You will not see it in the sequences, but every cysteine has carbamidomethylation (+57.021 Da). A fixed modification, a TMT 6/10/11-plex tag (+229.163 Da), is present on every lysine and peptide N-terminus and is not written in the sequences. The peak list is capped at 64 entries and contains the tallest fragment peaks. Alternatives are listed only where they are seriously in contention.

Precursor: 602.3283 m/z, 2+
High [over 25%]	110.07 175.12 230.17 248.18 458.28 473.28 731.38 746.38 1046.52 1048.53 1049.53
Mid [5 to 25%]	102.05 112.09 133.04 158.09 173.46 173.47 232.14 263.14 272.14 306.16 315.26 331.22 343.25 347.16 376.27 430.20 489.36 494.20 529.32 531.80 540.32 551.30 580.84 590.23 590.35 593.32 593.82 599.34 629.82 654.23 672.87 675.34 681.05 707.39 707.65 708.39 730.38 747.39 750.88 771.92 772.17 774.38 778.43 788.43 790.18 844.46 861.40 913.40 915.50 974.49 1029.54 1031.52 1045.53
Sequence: LDASDIANR
Confidence: 99%
PTMs: only the fixed ones; Chemical formula: C47[13C]4H87N14[15N]O18; Monoisotopic mass: 1202.6458 Da; Intensity explained: 47%; Cleavages seen: 7 of 8; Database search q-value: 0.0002; From protein: Autophagy-related protein 9 (CTHT_0048320, G0SAZ3)
What each peak is: immonium R-NH3 at 112.09, y1-NH3 at 158.09, y1 at 175.12, tag ion at 230.17, y2-NH3 at 272.14, a1 at 315.26, b1 at 343.25, b2 at 458.28, y4 at 473.28, b3 at 529.32, parent-H2O²⁺ at 593.32, parent-NH3²⁺ at 593.82, y6 at 675.34, b5 at 731.38, y7 at 746.38, b6 at 844.46, y8 at 861.40, b7 at 915.50, b8 at 1029.54

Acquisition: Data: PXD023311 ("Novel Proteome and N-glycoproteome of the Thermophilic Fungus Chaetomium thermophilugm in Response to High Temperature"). Organism of origin: Thermochaetoides thermophila. Recorded for this sample: strain: CGMCC 3.17990; material: mycelium; medium: CCM medium; time: 3 days growth; temperature: 30, 50 and 55 °C mixed in one TMT set; fraction: 10. Proteins were subjected to digestion with trypsin. Mass spectrometer Q Exactive Plus, fragmentation HCD.